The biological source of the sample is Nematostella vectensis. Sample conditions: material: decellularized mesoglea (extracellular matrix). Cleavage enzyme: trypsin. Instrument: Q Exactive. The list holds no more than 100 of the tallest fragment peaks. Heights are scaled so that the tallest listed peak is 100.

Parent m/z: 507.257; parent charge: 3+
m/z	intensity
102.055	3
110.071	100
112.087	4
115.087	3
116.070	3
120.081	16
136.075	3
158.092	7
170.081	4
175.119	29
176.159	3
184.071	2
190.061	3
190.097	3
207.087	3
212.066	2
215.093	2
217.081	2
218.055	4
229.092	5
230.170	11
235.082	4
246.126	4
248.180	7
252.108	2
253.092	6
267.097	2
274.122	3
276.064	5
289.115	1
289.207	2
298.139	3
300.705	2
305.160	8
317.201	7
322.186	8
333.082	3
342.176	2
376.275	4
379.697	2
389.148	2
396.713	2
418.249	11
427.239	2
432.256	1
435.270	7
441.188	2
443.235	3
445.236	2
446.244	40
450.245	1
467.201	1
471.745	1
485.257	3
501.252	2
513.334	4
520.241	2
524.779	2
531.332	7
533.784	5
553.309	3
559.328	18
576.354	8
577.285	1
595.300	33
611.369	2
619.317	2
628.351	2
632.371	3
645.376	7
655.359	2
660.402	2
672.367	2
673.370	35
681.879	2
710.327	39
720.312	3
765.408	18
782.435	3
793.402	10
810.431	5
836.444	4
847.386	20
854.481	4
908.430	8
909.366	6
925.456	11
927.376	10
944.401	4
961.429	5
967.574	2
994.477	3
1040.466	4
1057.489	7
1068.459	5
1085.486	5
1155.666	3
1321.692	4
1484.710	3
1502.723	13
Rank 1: [TMT6plex]-SEINHDC[Carbamidomethyl]LFR 0.99
Molecular formula: C62[13C]4H103N18[15N]O20S
Calculated mass: 1518.7452 Da
Explained intensity: 71%
Bond coverage: 9 of 9
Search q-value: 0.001
Source protein: Protein misato homolog 1 (NEMVEDRAFT_v1g247699, A7SVU0)
Protein positions: 42-51
Organism: Nematostella vectensis
Measured neutral mass: 1518.749 Da
Order taken from the database: none
Peak annotations:
* 175.119 = y1
* 322.186 = y2
* 435.270 = y3
* 595.300 = y4
* 710.327 = y5
* 847.386 = y6
* 961.429 = y7
* 317.201 = b1
* 446.244 = b2
* 559.328 = b3
* 673.370 = b4
* 810.431 = b5
* 925.456 = b6
* 1085.486 = b7
* 158.092 = y1-NH3
* 305.160 = y2-NH3
* 944.401 = y7-NH3
* 1057.489 = y8-NH3
* 655.359 = b4-H2O
* 793.402 = b5-NH3
* 396.713 = b5-H2O^2+
* 908.430 = b6-NH3
* 1068.459 = b7-NH3
* 289.207 = a1
* 418.249 = a2
* 531.332 = a3
* 645.376 = a4
* 782.435 = a5
* 501.252 = precursor-H2O^3+
* 246.126 = int C[Carbamidomethyl]L-CO
* 252.108 = int NH
* 253.092 = int HD
* 274.122 = int C[Carbamidomethyl]L
* 276.064 = int DC[Carbamidomethyl]
* 389.148 = int DC[Carbamidomethyl]L
* 102.055 = imm. E
* 110.071 = imm. H
* 112.087 = imm. R-NH3
* 120.081 = imm. F
* 230.170 = cleaved tag